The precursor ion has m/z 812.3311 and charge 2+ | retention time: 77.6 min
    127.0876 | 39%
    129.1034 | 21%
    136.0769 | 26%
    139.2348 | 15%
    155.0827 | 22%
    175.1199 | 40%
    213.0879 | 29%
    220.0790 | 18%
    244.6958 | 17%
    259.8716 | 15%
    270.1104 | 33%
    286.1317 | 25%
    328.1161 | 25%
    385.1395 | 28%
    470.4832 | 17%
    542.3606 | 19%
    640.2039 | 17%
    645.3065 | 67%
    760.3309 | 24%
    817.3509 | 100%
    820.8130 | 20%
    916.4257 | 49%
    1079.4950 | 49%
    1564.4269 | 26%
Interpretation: GPDDC[Carbamidomethyl]YVGDGYSYR (high, 99%)
PTMs: carbamidomethylation on C5
Formula: C69H94N18O26S
Intensity explained: 72%
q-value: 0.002
From protein: Factor VII-activating protease (Habp2, Q8K0D2)
Species: Mus musculus
Cleavage: one end was not made by the enzyme
Residues the ladder does not order: G1-P2, G10-Y13
Peak identities: {"a2": 127.0876, "immonium Y": 136.0769, "b2": 155.0827, "y1": 175.1199, "int PD": 213.0879, "b3": 270.1104, "int PDD": 328.1161, "b4": 385.1395, "y5": 645.3065, "y6": 760.3309, "y7": 817.3509, "y8": 916.4257, "y9": 1079.4950}

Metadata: Origin (species): Mus musculus. Sample conditions: strain: AML12; material: extracellular vesicles from hepatocyte conditioned medium; genotype: wild type; medium: serum-free medium; time: 48 h conditioning; extract: ultracentrifugation EV pellet. Protease used: trypsin. For these measurements the instrument was Q Exactive.